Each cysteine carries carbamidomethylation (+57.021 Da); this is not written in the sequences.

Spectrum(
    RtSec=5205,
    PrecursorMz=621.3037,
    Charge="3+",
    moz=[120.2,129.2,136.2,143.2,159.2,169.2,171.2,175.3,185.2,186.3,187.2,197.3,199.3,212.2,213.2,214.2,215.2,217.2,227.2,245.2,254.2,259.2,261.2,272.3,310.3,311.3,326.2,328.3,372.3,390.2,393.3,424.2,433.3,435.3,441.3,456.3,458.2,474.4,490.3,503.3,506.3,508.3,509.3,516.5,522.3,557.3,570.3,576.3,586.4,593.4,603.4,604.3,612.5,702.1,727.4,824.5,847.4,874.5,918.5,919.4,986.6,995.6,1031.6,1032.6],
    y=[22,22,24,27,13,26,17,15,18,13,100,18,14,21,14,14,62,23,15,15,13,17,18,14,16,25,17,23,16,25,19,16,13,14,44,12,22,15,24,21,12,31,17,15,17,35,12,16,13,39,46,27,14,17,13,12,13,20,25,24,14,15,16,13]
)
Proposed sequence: no confident match

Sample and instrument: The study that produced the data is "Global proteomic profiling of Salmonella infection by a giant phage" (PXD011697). Protein cleavage by trypsin. Instrument used: Orbitrap Fusion Lumos. MS2 resolution: low (0.5 m/z tolerance).